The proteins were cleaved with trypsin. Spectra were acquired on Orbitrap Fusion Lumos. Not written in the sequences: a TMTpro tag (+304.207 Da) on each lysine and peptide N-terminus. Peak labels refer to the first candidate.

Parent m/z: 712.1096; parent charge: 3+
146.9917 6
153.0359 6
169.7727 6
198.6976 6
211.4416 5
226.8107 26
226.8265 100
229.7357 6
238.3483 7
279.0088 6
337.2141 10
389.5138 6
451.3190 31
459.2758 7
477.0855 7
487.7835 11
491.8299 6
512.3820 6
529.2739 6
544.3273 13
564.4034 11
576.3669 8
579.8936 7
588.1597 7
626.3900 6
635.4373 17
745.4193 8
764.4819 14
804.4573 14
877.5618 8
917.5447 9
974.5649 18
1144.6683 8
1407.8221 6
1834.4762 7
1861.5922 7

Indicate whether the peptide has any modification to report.
No, none to report.

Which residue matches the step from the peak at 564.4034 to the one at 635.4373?
Observed difference: 71.0339. Matching residue: alanine (A). Residue mass: 71.0371.

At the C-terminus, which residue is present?
K, that is, lysine.

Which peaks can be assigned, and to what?
451.3190  y1
564.4034  y2
576.3669  b3
635.4373  y3
764.4819  y4
804.4573  b5
877.5618  y5
917.5447  b6
974.5649  b7
1144.6683  b9

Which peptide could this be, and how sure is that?
IGTPMIGLGLLEAIK
Match confidence: 99%
Competing matches: -

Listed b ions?
b3, b5, b6, b7 and b9.